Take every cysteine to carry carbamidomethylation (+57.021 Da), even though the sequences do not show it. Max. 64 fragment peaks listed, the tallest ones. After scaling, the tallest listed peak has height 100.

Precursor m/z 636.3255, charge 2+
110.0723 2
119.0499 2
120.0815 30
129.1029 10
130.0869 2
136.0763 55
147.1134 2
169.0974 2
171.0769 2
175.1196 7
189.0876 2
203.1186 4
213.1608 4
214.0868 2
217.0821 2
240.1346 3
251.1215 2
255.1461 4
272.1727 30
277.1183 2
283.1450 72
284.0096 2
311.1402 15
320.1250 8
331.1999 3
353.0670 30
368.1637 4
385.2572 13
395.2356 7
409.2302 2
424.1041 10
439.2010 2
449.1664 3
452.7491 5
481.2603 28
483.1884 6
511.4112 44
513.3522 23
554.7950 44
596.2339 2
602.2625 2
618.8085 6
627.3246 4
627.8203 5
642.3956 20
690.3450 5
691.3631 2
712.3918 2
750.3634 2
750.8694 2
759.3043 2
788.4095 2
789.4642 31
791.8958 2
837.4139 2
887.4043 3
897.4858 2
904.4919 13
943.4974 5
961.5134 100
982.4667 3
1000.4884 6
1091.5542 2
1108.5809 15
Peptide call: YFGDFEKRIP (60%); else YFGDFEKIRP (35%)
The order of two neighbouring residues is in doubt.
Neutral mass: 1270.636 Da
Fragment ions under the best match:
y8	961.51
a2	283.15
Imm-Y	136.08
y9²⁺	554.80
y6	789.46
Imm-F	120.08
y8²⁺	481.26
y4	513.35
y5	642.40
b2	311.14
y9	1108.58
y3	385.26
y7	904.49
internal-FGD	320.13
y6²⁺	395.24
b4	483.19
y7²⁺	452.75
p-H2O²⁺+i	627.82
y8-H2O	943.50
p-H2O²⁺	627.32
b3	368.16
internal-GDFE	449.17
b7	887.40
b6	759.30
internal-FE	277.12
y9-NH3	1091.55

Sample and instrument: Biological source: Homo sapiens. The fragments were produced by HCD.